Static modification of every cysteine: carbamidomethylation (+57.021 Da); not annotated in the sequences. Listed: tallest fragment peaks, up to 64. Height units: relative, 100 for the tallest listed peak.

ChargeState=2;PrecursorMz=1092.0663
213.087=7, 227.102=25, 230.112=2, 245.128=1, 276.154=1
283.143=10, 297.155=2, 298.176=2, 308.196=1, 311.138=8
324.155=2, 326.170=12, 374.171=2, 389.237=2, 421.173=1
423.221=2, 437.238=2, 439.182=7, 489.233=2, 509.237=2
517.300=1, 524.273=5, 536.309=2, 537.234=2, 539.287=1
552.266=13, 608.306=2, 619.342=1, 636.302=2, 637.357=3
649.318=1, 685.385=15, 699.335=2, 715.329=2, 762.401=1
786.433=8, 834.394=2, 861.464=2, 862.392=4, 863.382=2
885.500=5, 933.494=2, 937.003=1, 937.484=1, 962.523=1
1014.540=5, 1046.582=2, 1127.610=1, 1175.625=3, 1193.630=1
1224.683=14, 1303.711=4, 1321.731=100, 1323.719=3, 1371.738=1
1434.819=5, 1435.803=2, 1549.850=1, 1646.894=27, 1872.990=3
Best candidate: YFPEPDLPPIEVTPAQLEK [firm, 99%]
PTMs: none | Chemical formula: C103H155N21O31 | Monoisotopic mass: 2182.1198 Da | Precursor error: -0.8 ppm | Bonds covered: 14 of 18 | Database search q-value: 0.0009 | Neutral mass: 2182.118 Da | Order not shown by the fragments: Y1-F2, P3-E4, P14-A15, E18-K19
Explained peaks: 1321.731 -> y12, 1646.894 -> y15, 227.102 -> PE internal, 685.385 -> y6, 1224.683 -> y11, 552.266 -> PEPDL internal, 326.170 -> PDL internal, 283.143 -> a2, 786.433 -> y7, 311.138 -> b2, 213.087 -> PD internal, 439.182 -> PEPD internal, 1014.540 -> y9, 885.500 -> y8, 1434.819 -> y13, 862.392 -> b7, 1303.711 -> y12-H2O, 637.357 -> PPIEVT internal, 1872.990 -> y17, 437.238 -> PPIE internal, 298.176 -> VTP internal, 509.237 -> a4, 297.155 -> PAQ internal, 423.221 -> PDLP internal, 374.171 -> FPE internal, 537.234 -> b4, 389.237 -> y3, 536.309 -> PPIEV internal, 324.155 -> PEP internal, 1549.850 -> y14, 937.003 -> y17^2, 276.154 -> y2, 1127.610 -> y10, 517.300 -> y4, 649.318 -> PEPDLP internal, 245.128 -> FP internal, 308.196 -> LPP internal

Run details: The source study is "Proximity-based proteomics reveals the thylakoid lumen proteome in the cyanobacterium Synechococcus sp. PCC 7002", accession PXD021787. The study covers Synechococcus sp. and Picosynechococcus sp. PCC 7002. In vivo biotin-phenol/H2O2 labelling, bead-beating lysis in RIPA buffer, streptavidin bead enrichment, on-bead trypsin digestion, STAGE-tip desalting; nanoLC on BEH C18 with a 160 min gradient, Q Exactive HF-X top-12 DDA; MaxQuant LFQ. Sample conditions: strain: PCC 7002; material: cells; medium: A+ medium, 37 °C, continuous light; treatment: biotin-phenol 2.5 mM 30 min then H2O2 10 mM 1 min (APEX2 labelling); extract: streptavidin enrichment of biotinylated proteins, on-bead trypsin digest. The proteins were cleaved with trypsin. The mass spectrometer was Q Exactive HF-X. The software merged each recognised isotope cluster into one peak at charge 1.